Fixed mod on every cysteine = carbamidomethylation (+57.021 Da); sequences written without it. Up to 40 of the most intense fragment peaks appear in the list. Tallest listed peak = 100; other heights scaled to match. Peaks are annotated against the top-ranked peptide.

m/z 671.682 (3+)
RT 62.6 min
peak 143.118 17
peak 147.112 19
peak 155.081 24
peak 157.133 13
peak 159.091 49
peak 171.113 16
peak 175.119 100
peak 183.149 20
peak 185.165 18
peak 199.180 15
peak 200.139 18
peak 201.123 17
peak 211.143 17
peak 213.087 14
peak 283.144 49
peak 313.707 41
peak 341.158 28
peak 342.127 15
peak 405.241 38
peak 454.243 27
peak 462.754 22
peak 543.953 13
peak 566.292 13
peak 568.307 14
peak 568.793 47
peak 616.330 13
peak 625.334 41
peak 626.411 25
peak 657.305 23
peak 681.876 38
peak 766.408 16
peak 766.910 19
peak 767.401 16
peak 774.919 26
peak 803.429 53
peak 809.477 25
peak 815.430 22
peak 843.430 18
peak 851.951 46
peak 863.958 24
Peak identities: y1 +R = 175.119, y6 = 809.477, y6^2 = 405.241, y7^2 +D = 462.754, y9^2 +PD = 568.793, y10^2 +L = 625.334, y11^2 +L = 681.876, y12^2 +W = 774.919, y13^2 +G = 803.429, y14^2 +P = 851.951, y14^3 = 568.307, y7-17^2 = 454.243, y10-18^2 = 616.330, y12-17^2 = 766.408, y14-17^2 = 843.430, a2 = 283.144, int(PG) = 155.081, int(LP-28) = 183.149, int(LP) = 211.143, int(PD) = 213.087, int(PGW) = 341.158, Imm-W = 159.091, y12-17^2 isotope = 766.910
Peptide: FYPGWLLPDDHELVRR
Certainty: near certain, 99%
Other possibilities: none in contention
Elemental formula: C95H137N25O24
Calculated monoisotopic mass: 2012.0268 Da
Share of listed intensity explained: 69%
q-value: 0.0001
Residues whose order the peaks leave open: F1-Y2, P8-D9, H11-R15

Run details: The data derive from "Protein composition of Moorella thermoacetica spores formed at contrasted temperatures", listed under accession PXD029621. This one is from Moorella thermoacetica ATCC 39073. Sample conditions: strain: ATCC 39073; material: spores; treatment: sporulation at 55 °C; medium: meat liver agar; extract: total spore protein extract. For digestion, trypsin was used. Recorded with HCD fragmentation (instrument: Exactive Plus).